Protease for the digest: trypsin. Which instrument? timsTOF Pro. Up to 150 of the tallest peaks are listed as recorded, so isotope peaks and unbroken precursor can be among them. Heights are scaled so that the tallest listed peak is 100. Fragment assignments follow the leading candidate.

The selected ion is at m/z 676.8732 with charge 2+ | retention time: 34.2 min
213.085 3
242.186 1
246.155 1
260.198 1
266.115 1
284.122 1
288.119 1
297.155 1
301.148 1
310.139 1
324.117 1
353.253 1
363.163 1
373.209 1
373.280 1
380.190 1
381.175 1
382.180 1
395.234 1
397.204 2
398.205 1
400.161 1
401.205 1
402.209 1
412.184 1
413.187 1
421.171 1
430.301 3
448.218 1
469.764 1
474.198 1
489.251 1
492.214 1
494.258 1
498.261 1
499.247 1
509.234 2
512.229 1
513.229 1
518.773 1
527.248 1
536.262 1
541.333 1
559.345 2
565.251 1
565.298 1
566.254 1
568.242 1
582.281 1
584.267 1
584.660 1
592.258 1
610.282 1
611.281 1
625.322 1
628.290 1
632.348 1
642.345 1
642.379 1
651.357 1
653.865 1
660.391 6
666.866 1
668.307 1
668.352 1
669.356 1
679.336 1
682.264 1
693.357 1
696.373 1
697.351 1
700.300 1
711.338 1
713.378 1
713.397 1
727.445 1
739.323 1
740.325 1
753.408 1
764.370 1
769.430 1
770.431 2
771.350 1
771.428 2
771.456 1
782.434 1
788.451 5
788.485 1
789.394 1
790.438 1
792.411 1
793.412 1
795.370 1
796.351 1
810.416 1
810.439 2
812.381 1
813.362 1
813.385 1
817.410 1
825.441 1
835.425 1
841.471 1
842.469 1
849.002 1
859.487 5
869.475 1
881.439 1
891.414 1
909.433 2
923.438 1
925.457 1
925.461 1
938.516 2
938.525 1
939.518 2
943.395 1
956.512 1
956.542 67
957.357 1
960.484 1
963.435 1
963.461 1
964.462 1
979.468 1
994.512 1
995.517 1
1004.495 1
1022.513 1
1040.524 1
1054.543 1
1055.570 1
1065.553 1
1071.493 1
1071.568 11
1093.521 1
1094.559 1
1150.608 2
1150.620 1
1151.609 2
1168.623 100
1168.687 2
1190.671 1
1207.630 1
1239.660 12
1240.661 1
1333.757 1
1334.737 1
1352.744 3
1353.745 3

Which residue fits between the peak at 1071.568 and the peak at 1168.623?
The separation is 97.055, consistent with proline (P) at residue mass 97.053.

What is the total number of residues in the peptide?
Its length is 13 residues.

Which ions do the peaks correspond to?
[(260.198, "y2+ +LK"), (373.280, "y3+ +L"), (430.301, "y4+ +G"), (559.345, "y5+ +E"), (660.391, "y6+ +T"), (788.451, "y7+ +Q"), (859.487, "y8+ +A"), (956.542, "y9+ +P"), (1071.568, "y10+ +D"), (1168.623, "y11+ +P"), (1239.660, "y12+ +A"), (397.204, "b4+"), (494.258, "b5+ +P"), (565.298, "b6+ +A"), (693.357, "b7+ +Q"), (923.438, "b9+ +TE"), (242.186, "y2-H2O+"), (541.333, "y5-H2O+"), (642.379, "y6-H2O+"), (841.471, "y8-H2O+"), (842.469, "y8-NH3+"), (938.525, "y9-H2O+"), (939.518, "y9-NH3+"), (469.764, "y9-H2O++"), (1054.543, "y10-NH3+"), (1150.608, "y11-H2O+"), (963.435, "b10-NH3+"), (1352.744, "precursor+"), (213.085, "PD internal"), (284.122, "APD internal"), (288.119, "TEG internal"), (297.155, "PAQ internal"), (301.148, "AQT internal"), (310.139, "PDP internal"), (381.175, "APDP internal"), (398.205, "PAQT internal"), (401.205, "TEGL internal"), (412.184, "DPAQ internal"), (509.234, "PDPAQ internal"), (527.248, "PAQTE internal"), (584.267, "PAQTEG internal"), (610.282, "PDPAQT internal"), (1151.609, "y11-H2O+ 13C"), (1240.661, "y12+ 13C"), (1353.745, "precursor+ 13C")]

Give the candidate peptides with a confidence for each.
1. LAPDPAQTEGLLK	0.99